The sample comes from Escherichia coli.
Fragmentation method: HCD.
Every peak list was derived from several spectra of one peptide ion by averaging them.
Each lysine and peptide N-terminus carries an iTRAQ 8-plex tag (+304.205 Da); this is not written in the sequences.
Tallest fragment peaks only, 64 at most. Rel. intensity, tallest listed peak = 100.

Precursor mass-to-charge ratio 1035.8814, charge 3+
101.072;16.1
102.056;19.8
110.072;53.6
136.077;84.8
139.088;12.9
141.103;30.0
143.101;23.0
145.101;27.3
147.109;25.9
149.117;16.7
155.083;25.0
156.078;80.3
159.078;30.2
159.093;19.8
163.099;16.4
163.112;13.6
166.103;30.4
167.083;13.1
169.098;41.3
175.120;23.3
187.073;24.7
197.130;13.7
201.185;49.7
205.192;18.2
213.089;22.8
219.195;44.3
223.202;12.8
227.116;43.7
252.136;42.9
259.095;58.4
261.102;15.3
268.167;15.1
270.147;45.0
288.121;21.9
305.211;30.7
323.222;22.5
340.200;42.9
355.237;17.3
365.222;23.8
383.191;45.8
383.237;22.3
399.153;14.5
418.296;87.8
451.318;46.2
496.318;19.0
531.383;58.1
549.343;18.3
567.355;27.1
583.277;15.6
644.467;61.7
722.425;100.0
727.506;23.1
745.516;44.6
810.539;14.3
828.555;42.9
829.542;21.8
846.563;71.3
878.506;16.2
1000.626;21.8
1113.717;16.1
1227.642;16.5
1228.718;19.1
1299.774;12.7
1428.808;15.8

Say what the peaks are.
{"102.056": "E immonium", "110.072": "H immonium", "136.077": "Y immonium", "141.103": "PA-CO internal", "155.083": "PG internal", "156.078": "y1", "159.078": "TG internal", "169.098": "PA internal", "187.073": "DA internal", "197.130": "VP internal", "227.116": "y2", "252.136": "PAT-H2O internal", "268.167": "PGI internal", "270.147": "PAT internal", "288.121": "ETG internal", "305.211": "whole tag", "340.200": "y3", "383.191": "PGID internal", "383.237": "PATI internal", "418.296": "b1", "496.318": "PATIL internal", "531.383": "b2", "567.355": "PATILA internal", "583.277": "PGIDAE internal", "644.467": "b3", "722.425": "y7", "727.506": "b4-H2O", "745.516": "b4", "828.555": "b5-H2O", "846.563": "b5", "878.506": "y9", "1000.626": "b7", "1113.717": "b8", "1227.642": "y12", "1228.718": "b9", "1299.774": "b10", "1428.808": "b11"}

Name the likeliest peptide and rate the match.
LLLTTPGIDAETGEYSDFGVPATILAH
P(correct): 99%